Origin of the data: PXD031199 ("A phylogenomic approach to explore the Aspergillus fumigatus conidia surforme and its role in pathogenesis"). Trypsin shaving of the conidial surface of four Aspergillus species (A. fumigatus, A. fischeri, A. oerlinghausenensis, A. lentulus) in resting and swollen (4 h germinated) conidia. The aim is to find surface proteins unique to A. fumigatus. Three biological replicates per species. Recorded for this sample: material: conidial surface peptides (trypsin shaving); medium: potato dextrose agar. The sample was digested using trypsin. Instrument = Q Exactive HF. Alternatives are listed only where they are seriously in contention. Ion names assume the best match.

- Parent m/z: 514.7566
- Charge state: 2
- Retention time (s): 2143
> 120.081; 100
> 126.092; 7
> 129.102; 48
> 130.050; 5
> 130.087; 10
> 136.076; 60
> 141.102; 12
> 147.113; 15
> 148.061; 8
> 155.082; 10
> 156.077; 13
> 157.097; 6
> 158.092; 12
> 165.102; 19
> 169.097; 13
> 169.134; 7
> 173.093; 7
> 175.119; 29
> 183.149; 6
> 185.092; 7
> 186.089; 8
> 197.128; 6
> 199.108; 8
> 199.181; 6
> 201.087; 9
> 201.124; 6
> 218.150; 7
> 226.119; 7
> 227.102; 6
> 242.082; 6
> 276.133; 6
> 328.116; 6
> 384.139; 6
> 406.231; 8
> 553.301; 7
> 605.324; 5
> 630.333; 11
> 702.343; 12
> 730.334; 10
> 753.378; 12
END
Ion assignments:
120.081,immonium F
129.102,y1-H2O
147.113,y1
753.378,y7
130.087,y1-NH3
406.231,y4
553.301,y5
218.150,y2
276.133,b2
201.124,y2-NH3
Top candidate: FQAEFSTAK (99%)
Chemical formula: C47H69N11O15 | Calculated mass: 1027.4975 Da | Precursor mass error: +1.2 ppm | Explained intensity: 40% | Bond coverage: 5 of 8 | Peptide ends: one end was not made by the enzyme